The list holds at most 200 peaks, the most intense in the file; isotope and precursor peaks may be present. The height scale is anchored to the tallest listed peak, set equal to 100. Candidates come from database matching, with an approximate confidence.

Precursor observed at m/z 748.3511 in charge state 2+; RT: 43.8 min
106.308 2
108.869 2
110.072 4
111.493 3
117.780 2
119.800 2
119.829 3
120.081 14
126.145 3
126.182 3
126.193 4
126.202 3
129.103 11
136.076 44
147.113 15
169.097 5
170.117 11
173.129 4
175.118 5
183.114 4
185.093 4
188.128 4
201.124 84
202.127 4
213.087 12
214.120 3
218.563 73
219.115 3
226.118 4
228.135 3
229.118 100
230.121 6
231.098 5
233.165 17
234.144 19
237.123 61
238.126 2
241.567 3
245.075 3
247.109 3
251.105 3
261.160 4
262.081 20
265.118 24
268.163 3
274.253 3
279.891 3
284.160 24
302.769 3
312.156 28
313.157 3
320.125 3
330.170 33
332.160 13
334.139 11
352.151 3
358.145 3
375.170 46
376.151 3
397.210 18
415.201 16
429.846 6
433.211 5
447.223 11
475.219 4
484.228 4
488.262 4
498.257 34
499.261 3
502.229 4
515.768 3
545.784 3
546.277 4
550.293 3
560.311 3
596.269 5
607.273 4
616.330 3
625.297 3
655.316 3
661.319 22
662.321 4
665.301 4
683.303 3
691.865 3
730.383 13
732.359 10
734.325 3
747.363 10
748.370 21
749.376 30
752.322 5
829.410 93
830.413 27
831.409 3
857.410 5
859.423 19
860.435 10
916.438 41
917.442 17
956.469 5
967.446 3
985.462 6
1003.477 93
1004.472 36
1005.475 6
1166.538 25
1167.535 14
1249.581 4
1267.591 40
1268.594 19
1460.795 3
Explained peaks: {"129.10": "y1-18", "136.08": "Imm-Y", "147.11": "y1", "169.10": "internal PA", "185.09": "internal SP", "201.12": "a2", "202.13": "a2 M+1", "213.09": "internal ET-18", "229.12": "b2", "230.12": "b2 M+1", "231.10": "internal ET", "234.14": "y2", "237.12": "internal TY-28", "238.13": "internal TY-28 M+1", "247.11": "internal TY-18", "251.11": "internal YS", "265.12": "internal TY", "312.16": "b3-18", "313.16": "b3-18 M+1", "330.17": "b3", "332.16": "internal PAY", "334.14": "internal TYS-18", "352.15": "internal TYS", "397.21": "y3", "415.20": "y7^2+", "433.21": "internal PAYT", "475.22": "b4-18", "498.26": "y4", "499.26": "y4 M+1", "596.27": "internal PAYTY", "625.30": "y11-18^2+", "661.32": "y5", "662.32": "y5 M+1", "683.30": "internal PAYTYS", "732.36": "y6", "829.41": "y7", "830.41": "y7 M+1", "916.44": "y8", "917.44": "y8 M+1", "985.46": "y9-18", "1003.48": "y9", "1004.47": "y9 M+1", "1005.48": "y9 M+2", "1166.54": "y10", "1167.54": "y10 M+1", "1249.58": "y11-18", "1267.59": "y11", "1268.59": "y11 M+1"}
Proposed peptides:
* VETYSSPAYTYSK (confident, 99%)
Mods: none
Elemental formula: C68H98N14O24
Mass error: -0.1 ppm
Intensity explained: 68%
Bond coverage: 11 of 12
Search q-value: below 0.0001
Precursor neutral mass: 1494.688 Da

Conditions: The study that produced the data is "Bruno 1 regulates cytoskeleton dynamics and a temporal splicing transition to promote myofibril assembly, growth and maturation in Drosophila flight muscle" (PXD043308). Material from Drosophila melanogaster was analysed. Experimental condition: material: flight muscle. Digestion: trypsin. Fragment spectra were generated by HCD and measured on Q Exactive HF.